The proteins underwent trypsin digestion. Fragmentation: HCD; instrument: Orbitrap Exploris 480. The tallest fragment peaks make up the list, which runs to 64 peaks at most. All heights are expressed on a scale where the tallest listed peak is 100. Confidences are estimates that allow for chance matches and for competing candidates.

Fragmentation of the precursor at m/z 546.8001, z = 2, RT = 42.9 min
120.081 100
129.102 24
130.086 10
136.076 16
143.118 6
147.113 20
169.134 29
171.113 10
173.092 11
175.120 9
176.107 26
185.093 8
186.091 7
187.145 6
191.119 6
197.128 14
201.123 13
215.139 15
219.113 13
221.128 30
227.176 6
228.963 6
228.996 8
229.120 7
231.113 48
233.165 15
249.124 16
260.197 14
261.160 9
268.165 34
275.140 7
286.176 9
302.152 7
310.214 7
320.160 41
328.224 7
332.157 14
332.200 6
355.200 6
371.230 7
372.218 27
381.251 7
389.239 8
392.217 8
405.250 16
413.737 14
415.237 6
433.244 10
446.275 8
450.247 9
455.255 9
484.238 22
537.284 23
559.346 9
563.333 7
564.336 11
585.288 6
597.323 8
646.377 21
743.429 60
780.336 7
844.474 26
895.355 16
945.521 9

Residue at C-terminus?
Lysine (K)

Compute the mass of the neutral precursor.
It comes to 1091.586 Da, via (m/z − 1.00728) × 2.

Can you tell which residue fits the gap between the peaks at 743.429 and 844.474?
The gap comes to 101.045. The residue that fits is threonine (T), residue mass 101.048.

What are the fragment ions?
mz,ion
147.113,y1 +K
260.197,y2 +I
389.239,y3 +E
559.346,y5 +GI
646.377,y6 +S
743.429,y7 +P
372.218,y7²⁺
844.474,y8 +T
945.521,y9 +T
249.124,b2 +FT
129.102,y1-H2O
130.086,y1-NH3
371.230,y3-H2O
413.737,y8-H2O²⁺
231.113,b2-H2O
332.157,b3-H2O
221.128,a2
143.118,internal GI-CO
171.113,internal GI
185.093,internal PS
355.200,internal PSGI
484.238,internal PSGIE
597.323,internal PSGIEI
120.081,imm. F

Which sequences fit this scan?
FTTPSGIEIK 0.99